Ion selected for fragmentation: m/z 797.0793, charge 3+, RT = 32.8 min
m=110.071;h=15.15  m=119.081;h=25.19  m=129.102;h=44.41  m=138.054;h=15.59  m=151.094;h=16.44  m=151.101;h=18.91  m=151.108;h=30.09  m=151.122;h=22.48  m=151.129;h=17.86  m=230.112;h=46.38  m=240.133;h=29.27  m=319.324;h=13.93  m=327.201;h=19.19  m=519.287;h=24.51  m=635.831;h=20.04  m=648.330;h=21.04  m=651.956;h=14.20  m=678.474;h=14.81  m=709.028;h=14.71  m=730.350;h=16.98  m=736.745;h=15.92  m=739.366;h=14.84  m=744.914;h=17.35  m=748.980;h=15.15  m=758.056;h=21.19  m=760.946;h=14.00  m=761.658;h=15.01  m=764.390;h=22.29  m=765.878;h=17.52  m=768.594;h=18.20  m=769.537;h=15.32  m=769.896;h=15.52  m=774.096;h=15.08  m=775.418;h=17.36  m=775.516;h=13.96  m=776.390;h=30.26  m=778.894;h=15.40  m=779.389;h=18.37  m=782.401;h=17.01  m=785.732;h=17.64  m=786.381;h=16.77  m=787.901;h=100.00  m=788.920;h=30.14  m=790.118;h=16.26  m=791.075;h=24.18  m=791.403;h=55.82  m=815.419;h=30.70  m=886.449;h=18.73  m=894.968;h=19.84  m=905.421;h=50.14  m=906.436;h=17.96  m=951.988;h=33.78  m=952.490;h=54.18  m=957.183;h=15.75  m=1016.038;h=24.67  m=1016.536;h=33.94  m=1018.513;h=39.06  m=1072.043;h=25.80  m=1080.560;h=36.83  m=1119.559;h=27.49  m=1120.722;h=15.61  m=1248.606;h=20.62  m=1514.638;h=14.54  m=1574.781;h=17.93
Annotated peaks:
519.287 → y4
648.330 → y5
776.390 → y6
905.421 → y7
1018.513 → y8
1119.559 → y9
1248.606 → y10
739.366 → y12++
1574.781 → y13
787.901 → y13++
894.968 → y15++
951.988 → y16++
1016.038 → y17++
1080.560 → y18++
230.112 → b2
815.419 → b7
635.831 → b11++
778.894 → y13-H2O++
779.389 → y13-NH3++
886.449 → y15-NH3++
1072.043 → y18-NH3++
791.075 → p-H2O+++
791.403 → p-NH3+++
327.201 → int(PTK)
952.490 → y16++ 13C
1016.536 → y17++ 13C
Candidate: TQEKNTLPTKETIEQEKRSE, firm, 99%
Modified residues: none | Formula: C99H169N29O39 | Error: +1.2 ppm | Explained intensity: 54% | Bond coverage: 13 of 19 | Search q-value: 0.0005 | Organism: Homo sapiens | Neutral mass: 2388.216 Da | Stretches of unproven order: T1-Q2, T6-L7, T9-K10, K17-E20

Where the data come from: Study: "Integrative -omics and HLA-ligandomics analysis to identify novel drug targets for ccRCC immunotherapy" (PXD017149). Organism(s): Homo sapiens. Protease digestion: not performed. Instrument: LTQ Orbitrap (fragmentation by HCD).